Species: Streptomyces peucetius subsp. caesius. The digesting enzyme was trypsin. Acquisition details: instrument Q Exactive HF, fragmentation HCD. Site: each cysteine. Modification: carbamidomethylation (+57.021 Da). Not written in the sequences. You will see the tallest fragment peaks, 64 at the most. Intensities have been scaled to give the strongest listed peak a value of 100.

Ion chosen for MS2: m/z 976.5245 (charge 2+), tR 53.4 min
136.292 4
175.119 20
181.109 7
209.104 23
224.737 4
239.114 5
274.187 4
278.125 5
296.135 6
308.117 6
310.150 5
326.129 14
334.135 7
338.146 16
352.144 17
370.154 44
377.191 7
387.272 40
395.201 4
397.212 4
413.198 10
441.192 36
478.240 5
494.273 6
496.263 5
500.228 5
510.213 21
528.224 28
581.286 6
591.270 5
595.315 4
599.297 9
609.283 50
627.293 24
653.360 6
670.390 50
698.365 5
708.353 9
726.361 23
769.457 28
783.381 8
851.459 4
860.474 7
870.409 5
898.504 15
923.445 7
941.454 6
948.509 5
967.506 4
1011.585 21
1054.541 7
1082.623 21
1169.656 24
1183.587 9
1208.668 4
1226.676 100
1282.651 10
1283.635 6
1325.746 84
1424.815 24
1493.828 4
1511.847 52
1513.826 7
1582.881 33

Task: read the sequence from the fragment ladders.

The 2+ precursor ion, m/z 976.5245, has neutral mass 1951.034 Da.

y ions: C-terminus first, starting mass water plus a proton (19.018):
y1 175.119: +156.101 = R
y2 274.187: +99.068 = V
y3 387.272: +113.085 = L/I
y? 670.390: +283.118 = possibly P + W (order not shown)
y? 769.457: +99.067 = V
y? 898.504: +129.047 = E
y? 1011.585: +113.081 = L/I
y? 1082.623: +71.038 = A
y? 1169.656: +87.033 = S
y? 1226.676: +57.020 = G
y? 1325.746: +99.070 = V
y? 1424.815: +99.069 = V
y? 1511.847: +87.032 = S
y? 1582.881: +71.034 = A
Mass difference, last y ion to MH+: 369.16 = an unresolved gap

The b ions, taken from the N-terminus, build up from a proton (1.007):
b? 370.154: +369.147 = an unresolved gap
b? 441.192: +71.038 = A
b? 528.224: +87.032 = S
b? 627.293: +99.069 = V
b? 726.361: +99.068 = V
b? 783.381: +57.020 = G
b? 870.409: +87.028 = S
b? 941.454: +71.045 = A
b? 1054.541: +113.087 = L/I
b? 1183.587: +129.046 = E
b? 1282.651: +99.064 = V

These steps get as far as <gap 369.147>ASVVGSALEV<gap 283.118>LVR, leaving the gaps open. L = Leu or Ile.

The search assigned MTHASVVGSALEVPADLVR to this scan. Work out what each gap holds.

The gap of 369.147 is MTH, calculated 369.147.
The gap of 283.118 is PAD, calculated 283.117.
Whole peptide: calculated 1951.020 Da, measured 1951.034.

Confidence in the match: near certain
Ion assignments: 175.119 is y1 | 181.109 is internal HA-CO | 209.104 is internal HA | 239.114 is internal TH | 274.187 is y2 | 278.125 is internal HAS-H2O | 296.135 is internal HAS | 310.150 is internal THA | 352.144 is b3-H2O | 370.154 is b3 | 387.272 is y3 | 395.201 is internal HASV | 397.212 is internal EVPA | 413.198 is a4 | 441.192 is b4 | 500.228 is a5 | 510.213 is b5-H2O | 528.224 is b5 | 599.297 is a6 | 609.283 is b6-H2O | 627.293 is b6 | 653.360 is y6-NH3 | 670.390 is y6 | 698.365 is a7 | 708.353 is b7-H2O | 726.361 is b7 | 769.457 is y7 | 783.381 is b8 | 860.474 is y17²⁺ | 870.409 is b9 | 898.504 is y8 | 923.445 is b10-H2O | 941.454 is b10 | 967.506 is precursor-H2O²⁺ | 1011.585 is y9 | 1054.541 is b11 | 1082.623 is y10 | 1169.656 is y11 | 1183.587 is b12 | 1208.668 is y12-H2O | 1226.676 is y12 | 1282.651 is b13 | 1325.746 is y13 | 1424.815 is y14 | 1493.828 is y15-H2O | 1511.847 is y15 | 1582.881 is y16